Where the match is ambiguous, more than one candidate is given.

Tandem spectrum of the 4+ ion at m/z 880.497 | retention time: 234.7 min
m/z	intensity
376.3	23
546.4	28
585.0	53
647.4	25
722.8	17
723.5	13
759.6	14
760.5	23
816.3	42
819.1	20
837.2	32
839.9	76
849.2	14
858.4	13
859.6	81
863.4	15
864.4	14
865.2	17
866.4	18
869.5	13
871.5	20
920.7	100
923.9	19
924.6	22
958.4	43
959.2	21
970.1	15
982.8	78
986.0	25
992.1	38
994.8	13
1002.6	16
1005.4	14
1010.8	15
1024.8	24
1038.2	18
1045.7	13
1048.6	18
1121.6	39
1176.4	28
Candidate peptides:
#1 [+229.1629]-K[+229.1629]FGYVDFESAEDLEK[+229.1629]ALELTGLK[+229.1629] - high
Mods: a TMT 6/10/11-plex tag on the N-terminus, a TMT 6/10/11-plex tag on K1, a TMT 6/10/11-plex tag on K15 and a TMT 6/10/11-plex tag on K23 | Molecular formula: C151[13C]16H264N30[15N]4O47 | Measured neutral mass: 3517.959 Da | Residues the ladder does not order: K1-D6, F7-E8, A10-E11, L13-K15, L17-E18, G21-L22
What each peak is: [(376.3, "y1"), (546.4, "y3"), (585.0, "b6++"), (647.4, "y4"), (760.5, "y5"), (816.3, "b15+++"), (837.2, "y11++"), (839.9, "b16+++"), (866.4, "b11++"), (871.5, "y6-H2O"), (920.7, "b18+++"), (923.9, "b12++"), (958.4, "b19+++"), (992.1, "b20+++"), (994.8, "y14++"), (1002.6, "y7"), (1038.2, "y15++"), (1176.4, "y17++")]

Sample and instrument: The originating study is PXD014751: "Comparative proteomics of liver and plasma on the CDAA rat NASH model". In terms of species, the sample is from Rattus norvegicus. Liver homogenised, or plasma depleted of six abundant proteins; SDS denaturation, TCEP/iodoacetamide, acetone precipitation, trypsin/LysC digest, TMT labelling, high-pH reversed-phase fractionation into 8 fractions; nanoLC C18 75 cm, Orbitrap Fusion Lumos SPS-MS3. The sample: strain: Han Wistar (RjHan:WI); time: 12 weeks on diet; diet: CDAA and CSAA animals mixed in one TMT plex. Enzyme used for proteolysis: trypsin. The mass spectrometer used was Orbitrap Fusion Lumos, with CID as the fragmentation method. Expect fragment mass errors of up to 0.5 m/z.